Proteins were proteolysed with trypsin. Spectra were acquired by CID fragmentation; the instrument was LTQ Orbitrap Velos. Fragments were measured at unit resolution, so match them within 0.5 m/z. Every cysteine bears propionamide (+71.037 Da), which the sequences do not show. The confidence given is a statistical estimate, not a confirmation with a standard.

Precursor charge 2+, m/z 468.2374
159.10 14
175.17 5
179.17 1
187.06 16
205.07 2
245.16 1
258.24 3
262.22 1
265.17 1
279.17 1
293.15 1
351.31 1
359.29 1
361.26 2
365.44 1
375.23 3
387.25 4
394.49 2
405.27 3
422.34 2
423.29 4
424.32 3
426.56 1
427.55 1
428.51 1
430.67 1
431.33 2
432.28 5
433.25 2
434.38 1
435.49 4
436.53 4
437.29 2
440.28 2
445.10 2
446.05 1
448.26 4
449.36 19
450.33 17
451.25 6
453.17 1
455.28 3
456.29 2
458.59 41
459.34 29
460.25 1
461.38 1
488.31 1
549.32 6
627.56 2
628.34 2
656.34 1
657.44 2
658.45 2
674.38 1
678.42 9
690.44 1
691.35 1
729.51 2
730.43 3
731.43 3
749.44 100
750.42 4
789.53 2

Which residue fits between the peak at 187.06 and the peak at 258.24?
Gap of 71.18 observed, consistent with residue mass 71.04 for alanine (A).

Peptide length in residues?
The peptide is 9 residues long.

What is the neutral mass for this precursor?
(m/z − 1.00728) × 2 = 934.460 Da.

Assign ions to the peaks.
y4 at 448.26; y5 +T at 549.32; y6 +E at 678.42; y7 +A at 749.44; y7^2 at 375.23; b2 +SV at 187.06; b3 +A at 258.24; b4 +E at 387.25; a2 at 159.10; prec-18^2 at 459.34; y7 iso1 at 750.42

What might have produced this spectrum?
- SVAETSVDK | 99%

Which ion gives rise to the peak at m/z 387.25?
Peak m/z 387.25 -> b4: the first 4 residues (SVAE), charge 1+.

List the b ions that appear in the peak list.
b2, b3 and b4.

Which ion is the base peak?
m/z 749.44 is due to y7, that is, the last 7 residues (AETSVDK), charge 1+.

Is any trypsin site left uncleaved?
Zero.